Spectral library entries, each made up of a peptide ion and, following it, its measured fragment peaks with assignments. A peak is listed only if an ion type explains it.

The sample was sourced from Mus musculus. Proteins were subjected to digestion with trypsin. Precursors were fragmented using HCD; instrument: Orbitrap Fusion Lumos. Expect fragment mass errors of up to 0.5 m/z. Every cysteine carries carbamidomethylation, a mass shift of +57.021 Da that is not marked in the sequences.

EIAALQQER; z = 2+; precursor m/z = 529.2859
> (102.2, 0.096) a(1)
> (157.3, 0.106) y(1)-H2O
> (175.2, 0.167) y(1)
> (215.2, 0.808) a(2)
> (225.3, 0.116) b(2)-H2O
> (243.3, 0.236) b(2)
> (296.3, 0.478) b(3)-H2O
> (304.4, 0.098) y(2)
> (314.4, 0.137) b(3)
> (337.4, 0.124) y(5)(2+)
> (367.3, 0.297) b(4)-H2O
> (373.0, 0.088) y(6)(2+)
> (385.2, 0.141) b(4)
> (408.5, 0.169) y(7)(2+)
> (432.5, 0.342) y(3)
> (480.4, 0.162) b(5)-H2O
> (520.3, 0.249) parent-H2O(2+)
> (560.5, 1.000) y(4)
> (673.4, 0.820) y(5)
> (674.5, 0.163) y(5) 13C
> (744.4, 0.519) y(6)
> (745.4, 0.159) y(6) 13C
> (815.6, 0.607) y(7)
Estimated confidence: confident, 99%

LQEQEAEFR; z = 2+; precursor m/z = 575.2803
> (175.1, 0.202) y(1)
> (242.3, 1.000) b(2)
> (322.3, 0.360) y(2)
> (371.4, 0.300) b(3)
> (451.2, 0.252) y(3)
> (518.8, 0.395) y(8)(2+)
> (522.2, 0.770) y(4)
> (566.3, 0.578) parent-H2O(2+)
> (651.3, 0.661) y(5)
> (652.1, 0.289) y(5) 13C
> (779.3, 0.667) y(6)
> (908.3, 0.295) y(7)
Estimated confidence: confident, 99%